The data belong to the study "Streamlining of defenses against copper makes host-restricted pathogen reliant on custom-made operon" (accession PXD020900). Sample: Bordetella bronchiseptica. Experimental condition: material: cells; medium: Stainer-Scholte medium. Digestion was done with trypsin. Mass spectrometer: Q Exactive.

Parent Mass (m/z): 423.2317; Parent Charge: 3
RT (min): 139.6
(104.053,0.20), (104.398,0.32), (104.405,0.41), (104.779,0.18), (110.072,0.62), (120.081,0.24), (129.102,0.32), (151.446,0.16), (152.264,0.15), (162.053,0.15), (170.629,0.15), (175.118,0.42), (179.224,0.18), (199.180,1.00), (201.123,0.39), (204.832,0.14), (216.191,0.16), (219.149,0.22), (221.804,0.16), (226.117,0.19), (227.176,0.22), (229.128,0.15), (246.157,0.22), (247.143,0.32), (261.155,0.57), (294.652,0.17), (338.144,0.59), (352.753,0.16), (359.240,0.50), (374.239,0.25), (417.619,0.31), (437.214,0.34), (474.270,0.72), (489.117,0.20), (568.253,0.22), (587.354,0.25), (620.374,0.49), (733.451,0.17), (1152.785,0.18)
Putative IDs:
* AEHVMLIDLAR | near certain, 99%
Calculated mass: 1266.6754 Da | Precursor mass error: -1.7 ppm | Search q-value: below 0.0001 | Neutral mass: 1266.673 Da | Residues the ladder does not order: A1-H3
Peak identities: 104.053 = Imm-M | 110.072 = Imm-H | 175.118 = y1 | 229.128 = y2-NH3 | 246.157 = y2 | 338.144 = b3 | 359.240 = y3 | 437.214 = b4 | 474.270 = y4 | 568.253 = b5 | 587.354 = y5